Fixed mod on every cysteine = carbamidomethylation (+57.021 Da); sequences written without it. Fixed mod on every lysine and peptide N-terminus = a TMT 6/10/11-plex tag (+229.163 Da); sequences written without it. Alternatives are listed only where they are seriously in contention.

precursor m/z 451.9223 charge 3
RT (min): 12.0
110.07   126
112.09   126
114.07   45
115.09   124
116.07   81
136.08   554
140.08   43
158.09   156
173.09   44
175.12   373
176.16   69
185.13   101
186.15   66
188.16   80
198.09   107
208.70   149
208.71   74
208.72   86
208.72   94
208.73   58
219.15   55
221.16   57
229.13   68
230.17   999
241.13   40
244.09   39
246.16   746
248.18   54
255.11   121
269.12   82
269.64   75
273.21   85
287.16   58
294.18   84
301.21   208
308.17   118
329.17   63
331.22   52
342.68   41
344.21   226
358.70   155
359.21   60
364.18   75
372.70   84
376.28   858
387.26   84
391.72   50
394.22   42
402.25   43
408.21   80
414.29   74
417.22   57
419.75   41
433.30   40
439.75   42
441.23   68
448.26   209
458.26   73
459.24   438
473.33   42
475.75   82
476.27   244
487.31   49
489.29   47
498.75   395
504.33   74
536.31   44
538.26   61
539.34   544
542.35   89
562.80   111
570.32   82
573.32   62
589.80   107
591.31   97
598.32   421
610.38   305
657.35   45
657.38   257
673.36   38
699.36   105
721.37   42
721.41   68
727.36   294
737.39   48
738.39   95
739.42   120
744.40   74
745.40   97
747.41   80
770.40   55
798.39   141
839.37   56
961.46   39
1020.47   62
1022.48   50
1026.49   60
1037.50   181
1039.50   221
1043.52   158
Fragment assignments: [(376.28, "y1 +K"), (539.34, "y2 +Y"), (610.38, "y3 +A"), (739.42, "y4 +E"), (448.26, "y5^2 +R"), (344.21, "b1 +N"), (459.24, "b2 +D"), (308.17, "b3^2 +R"), (372.70, "b4^2 +E"), (408.21, "b5^2 +A"), (721.41, "y4-18"), (439.75, "y5-17^2"), (441.23, "b2-18"), (598.32, "b3-17"), (727.36, "b4-17"), (364.18, "b4-17^2"), (798.39, "b5-17"), (961.46, "b6-17"), (112.09, "imm R-17"), (136.08, "imm Y"), (230.17, "intact tag")]
Sequence: NDREAYK
Certainty: very high, 99%
Alternatives: none close
Chemical formula: C53[13C]8H98N14[15N]2O18
Calculated mass: 1352.7454 Da
Precursor error: -0.2 ppm
Share of listed intensity explained: 43%
Order not shown by the fragments: none

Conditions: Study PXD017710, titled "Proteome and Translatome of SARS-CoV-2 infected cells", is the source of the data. Organism of origin: Homo sapiens. The sample: run type: fraction series; material: cells; fraction: 2. Proteins were digested with trypsin. Peptides were fragmented with HCD and the spectra were recorded on Q Exactive HF.